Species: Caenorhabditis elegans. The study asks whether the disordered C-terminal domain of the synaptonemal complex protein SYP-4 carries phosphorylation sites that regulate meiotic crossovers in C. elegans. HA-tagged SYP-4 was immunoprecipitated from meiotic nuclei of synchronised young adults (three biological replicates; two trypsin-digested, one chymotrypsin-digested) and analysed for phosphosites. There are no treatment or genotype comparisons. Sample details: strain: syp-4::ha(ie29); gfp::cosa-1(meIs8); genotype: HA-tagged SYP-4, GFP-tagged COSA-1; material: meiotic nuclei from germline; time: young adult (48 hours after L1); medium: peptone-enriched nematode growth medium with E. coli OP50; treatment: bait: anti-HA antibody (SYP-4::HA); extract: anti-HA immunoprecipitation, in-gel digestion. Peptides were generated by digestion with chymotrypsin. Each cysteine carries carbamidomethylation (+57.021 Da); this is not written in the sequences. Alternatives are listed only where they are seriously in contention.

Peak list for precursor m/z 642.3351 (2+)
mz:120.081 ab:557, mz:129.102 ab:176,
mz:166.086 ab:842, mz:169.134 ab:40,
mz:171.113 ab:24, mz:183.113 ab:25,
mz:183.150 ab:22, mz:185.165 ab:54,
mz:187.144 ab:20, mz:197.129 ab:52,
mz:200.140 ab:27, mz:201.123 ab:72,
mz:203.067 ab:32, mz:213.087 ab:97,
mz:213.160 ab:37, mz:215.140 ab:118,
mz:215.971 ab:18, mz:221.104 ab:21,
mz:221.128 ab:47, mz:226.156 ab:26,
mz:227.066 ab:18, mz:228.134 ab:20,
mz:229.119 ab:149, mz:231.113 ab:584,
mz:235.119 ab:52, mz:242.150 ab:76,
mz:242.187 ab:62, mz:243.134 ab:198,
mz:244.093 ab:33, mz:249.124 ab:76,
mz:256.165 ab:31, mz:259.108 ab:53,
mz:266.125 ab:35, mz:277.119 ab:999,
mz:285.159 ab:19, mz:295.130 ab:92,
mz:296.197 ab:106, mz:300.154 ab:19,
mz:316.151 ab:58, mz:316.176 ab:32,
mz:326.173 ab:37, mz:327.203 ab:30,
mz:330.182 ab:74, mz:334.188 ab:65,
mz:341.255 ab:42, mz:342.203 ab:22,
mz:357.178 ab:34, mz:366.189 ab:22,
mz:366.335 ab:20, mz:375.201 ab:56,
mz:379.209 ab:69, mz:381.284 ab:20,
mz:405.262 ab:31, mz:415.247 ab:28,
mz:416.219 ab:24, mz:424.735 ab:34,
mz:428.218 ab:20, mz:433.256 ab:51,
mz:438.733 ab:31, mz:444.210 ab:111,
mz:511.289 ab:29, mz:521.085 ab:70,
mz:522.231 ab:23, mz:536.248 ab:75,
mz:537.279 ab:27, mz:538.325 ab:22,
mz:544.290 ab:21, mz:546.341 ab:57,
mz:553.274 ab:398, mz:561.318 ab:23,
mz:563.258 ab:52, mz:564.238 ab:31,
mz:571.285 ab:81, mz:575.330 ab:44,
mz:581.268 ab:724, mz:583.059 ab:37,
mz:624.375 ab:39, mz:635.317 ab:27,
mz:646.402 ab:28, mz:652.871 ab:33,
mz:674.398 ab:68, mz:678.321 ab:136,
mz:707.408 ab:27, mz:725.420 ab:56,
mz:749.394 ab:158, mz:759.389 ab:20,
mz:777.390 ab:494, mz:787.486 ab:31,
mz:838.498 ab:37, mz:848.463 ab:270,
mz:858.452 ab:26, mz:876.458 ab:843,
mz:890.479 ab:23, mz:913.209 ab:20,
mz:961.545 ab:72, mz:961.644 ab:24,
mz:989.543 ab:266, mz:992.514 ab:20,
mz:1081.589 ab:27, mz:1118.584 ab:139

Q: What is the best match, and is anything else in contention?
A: SDLQHPVVIEF (confident, 99%)

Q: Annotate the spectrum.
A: F immonium = 120.081, y1 = 166.086, PV-CO internal = 169.134, VI-CO internal = 185.165, PV internal = 197.129, DL-CO internal = 201.123, b2 = 203.067, VI internal = 213.160, IE-CO internal = 215.140, DL internal = 229.119, HP internal = 235.119, LQ internal = 242.150, IE internal = 243.134, QH internal = 266.125, y2-H2O = 277.119, y2 = 295.130, PVV internal = 296.197, b3 = 316.151, HPV internal = 334.188, VIE internal = 342.203, DLQ internal = 357.178, LQH internal = 379.209, HPVV internal = 433.256, b8++ = 438.733, b4 = 444.210, PVVIE internal = 538.325, a5 = 553.274, b5-H2O = 563.258, b5-NH3 = 564.238, b5 = 581.268, b6 = 678.321, a7 = 749.394, b7 = 777.390, a8 = 848.463, b8-H2O = 858.452, b8 = 876.458, a9 = 961.545, b9 = 989.543, b10 = 1118.584

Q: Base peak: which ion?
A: Assignment for m/z 277.119: y2-H2O, i.e. the last 2 residues (EF), charge 1+ after loss of water.

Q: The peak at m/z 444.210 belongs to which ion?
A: The m/z 444.210 peak is b4, meaning the first 4 residues (SDLQ), charge 1+.

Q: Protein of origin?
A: Endo/exonuclease/phosphatase domain-containing protein (CELE_T08B6.4, O44527), residues 364 to 374.